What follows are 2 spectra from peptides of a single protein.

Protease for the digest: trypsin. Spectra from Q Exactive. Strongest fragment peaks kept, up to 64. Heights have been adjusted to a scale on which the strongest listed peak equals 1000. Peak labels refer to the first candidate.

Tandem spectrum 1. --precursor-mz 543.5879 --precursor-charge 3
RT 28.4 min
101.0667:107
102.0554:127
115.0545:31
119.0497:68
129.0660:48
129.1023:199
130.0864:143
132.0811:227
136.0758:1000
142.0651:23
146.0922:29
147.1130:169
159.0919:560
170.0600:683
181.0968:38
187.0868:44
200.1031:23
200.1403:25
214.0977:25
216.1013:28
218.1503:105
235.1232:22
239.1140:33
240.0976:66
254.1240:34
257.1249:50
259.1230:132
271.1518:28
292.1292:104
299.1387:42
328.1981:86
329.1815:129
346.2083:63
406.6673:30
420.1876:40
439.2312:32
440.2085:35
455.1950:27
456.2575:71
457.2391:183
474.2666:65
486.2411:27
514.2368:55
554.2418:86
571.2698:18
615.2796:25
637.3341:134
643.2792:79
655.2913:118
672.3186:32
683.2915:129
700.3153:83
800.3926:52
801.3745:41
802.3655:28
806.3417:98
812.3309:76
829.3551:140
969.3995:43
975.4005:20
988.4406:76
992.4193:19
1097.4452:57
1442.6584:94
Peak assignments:
y1 +K	147.1130
y2 +A	218.1503
y3 +Q	346.2083
y4 +Q	474.2666
y5 +Y	637.3341
y6 +Y	800.3926
y11	1442.6584
b3 +WNR	457.2391
b4 +N	571.2698
b5 +E	700.3153
b6 +E	829.3551
b7 +Y	992.4193
y1-H2O	129.1023
y1-NH3	130.0864
y2-H2O	200.1403
y2-NH3++	101.0667
y3-H2O	328.1981
y3-NH3	329.1815
y4-H2O	456.2575
b3-NH3	440.2085
b4-NH3	554.2418
b5-NH3	683.2915
b6-NH3	812.3309
b6-NH3++	406.6673
b7-NH3	975.4005
a5	672.3186
QA internal	200.1031
QQ internal	257.1249
NR internal	271.1518
YQ internal	292.1292
YQQ internal	420.1876
YYQ internal	455.1950
NRNE internal	514.2368
immonium E	102.0554
immonium Y	136.0758
immonium W	159.0919
Sequence: WNRNEEYYQQAK
Confidence: 99%

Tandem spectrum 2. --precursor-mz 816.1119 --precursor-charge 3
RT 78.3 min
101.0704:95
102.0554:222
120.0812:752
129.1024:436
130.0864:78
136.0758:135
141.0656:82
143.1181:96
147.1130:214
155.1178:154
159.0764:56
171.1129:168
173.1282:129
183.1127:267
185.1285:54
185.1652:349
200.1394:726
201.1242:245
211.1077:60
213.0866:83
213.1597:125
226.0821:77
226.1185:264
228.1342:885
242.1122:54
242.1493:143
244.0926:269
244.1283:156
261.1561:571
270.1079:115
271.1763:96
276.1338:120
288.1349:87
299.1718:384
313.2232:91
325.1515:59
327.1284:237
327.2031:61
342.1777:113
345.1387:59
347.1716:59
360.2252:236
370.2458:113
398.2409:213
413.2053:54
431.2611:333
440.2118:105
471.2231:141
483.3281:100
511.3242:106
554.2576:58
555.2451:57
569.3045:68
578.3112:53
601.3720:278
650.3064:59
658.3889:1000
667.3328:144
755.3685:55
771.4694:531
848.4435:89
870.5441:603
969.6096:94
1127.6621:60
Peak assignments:
y1 +K	147.1130
y2 +N	261.1561
y3 +V	360.2252
y4 +A	431.2611
y6 +GL	601.3720
y7 +G	658.3889
y8 +I	771.4694
y9 +V	870.5441
y10 +V	969.6096
b2 +NL	228.1342
b3 +N	342.1777
b4 +E	471.2231
y1-H2O	129.1024
y1-NH3	130.0864
y2-NH3	244.1283
b2-NH3	211.1077
b3-NH3	325.1515
b5-H2O	554.2576
b5-NH3	555.2451
a2	200.1394
GT-H2O internal	141.0656
IG-CO internal	143.1181
GT internal	159.0764
IG internal	171.1129
IS-CO internal	173.1282
IS-H2O internal	183.1127
LA internal	185.1285
VI-CO internal	185.1652
IS internal	201.1242
VI internal	213.1597
NE-H2O internal	226.0821
GLA internal	242.1493
NE internal	244.0926
GGLA internal	299.1718
NET-H2O internal	327.1284
VIGG internal	327.2031
NET internal	345.1387
LAVN internal	398.2409
immonium E	102.0554
immonium F	120.0812
Sequence: NLNETISLFGTEGTVVIGGLAVNK
Confidence: 99%

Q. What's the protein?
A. Gfo/Idh/MocA family oxidoreductase (FUT82_08630, A0A0B7GSE8, Treponema phagedenis).

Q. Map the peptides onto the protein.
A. WNRNEEYYQQAK (160-171), NLNETISLFGTEGTVVIGGLAVNK (246-269).

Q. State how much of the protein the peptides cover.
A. A total of 36 of 363 residues (10%).